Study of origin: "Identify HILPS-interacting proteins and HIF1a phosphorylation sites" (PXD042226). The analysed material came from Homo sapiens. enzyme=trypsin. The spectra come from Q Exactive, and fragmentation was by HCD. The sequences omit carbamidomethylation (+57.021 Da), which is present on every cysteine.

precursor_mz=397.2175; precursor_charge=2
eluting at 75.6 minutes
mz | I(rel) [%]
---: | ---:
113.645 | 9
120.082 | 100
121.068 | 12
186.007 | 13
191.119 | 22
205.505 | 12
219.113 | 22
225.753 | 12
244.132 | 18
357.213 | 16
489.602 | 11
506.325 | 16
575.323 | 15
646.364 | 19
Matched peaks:
120.082	F immonium
191.119	a(2)
219.113	b(2)
244.132	y(2)
357.213	y(3)
575.323	y(5)
646.364	y(6)
Best hit: FAAFID[Dehydrated]K - good
Mods: dehydration on D6
Backbone bonds with an ion: 4 of 6
Observed mass: 792.420 Da
Stretches of unproven order: A3-F4, D6-K7